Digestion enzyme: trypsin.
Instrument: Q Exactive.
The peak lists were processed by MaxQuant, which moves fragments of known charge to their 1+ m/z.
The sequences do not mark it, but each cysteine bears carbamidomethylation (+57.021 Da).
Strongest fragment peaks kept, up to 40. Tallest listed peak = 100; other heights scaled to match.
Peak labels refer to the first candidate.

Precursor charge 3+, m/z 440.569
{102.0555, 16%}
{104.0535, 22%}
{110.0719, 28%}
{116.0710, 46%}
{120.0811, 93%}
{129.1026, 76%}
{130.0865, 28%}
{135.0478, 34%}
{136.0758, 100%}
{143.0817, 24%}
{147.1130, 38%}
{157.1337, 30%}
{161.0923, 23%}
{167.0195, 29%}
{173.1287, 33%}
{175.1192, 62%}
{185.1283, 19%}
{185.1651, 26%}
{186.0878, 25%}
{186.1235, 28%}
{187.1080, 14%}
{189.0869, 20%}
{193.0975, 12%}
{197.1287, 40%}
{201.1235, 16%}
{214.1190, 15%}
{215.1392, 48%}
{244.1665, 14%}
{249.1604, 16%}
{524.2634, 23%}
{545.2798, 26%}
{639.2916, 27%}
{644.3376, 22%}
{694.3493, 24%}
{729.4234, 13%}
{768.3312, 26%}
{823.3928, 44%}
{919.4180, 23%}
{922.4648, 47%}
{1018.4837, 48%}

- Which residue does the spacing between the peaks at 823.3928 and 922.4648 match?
  Observed 99.0720, residue mass 99.0684, matched to valine (V).

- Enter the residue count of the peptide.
  Residue count: 11.

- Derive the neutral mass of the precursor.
  In daltons, 1318.685, from (m/z − 1.00728) × 3.

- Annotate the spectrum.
  175.1192 y1 +R, 694.3493 y5, 823.3928 y6 +E, 922.4648 y7 +V, 185.1283 b2 +IA, 157.1337 a2, 102.0555 Imm-E, 120.0811 Imm-F

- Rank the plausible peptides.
  IANVVEEDFKR
Confidence: 0.99

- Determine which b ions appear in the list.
  b2.

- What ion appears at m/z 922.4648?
  The signal at m/z 922.4648 corresponds to y7, namely the last 7 residues (VEEDFKR), charge 1+.

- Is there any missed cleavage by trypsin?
  It contains 1, located after K10.

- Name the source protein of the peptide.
  C2HC/C3H-type domain-containing protein (Tb07.21H15.370, Q57XS3), residues 105 to 115.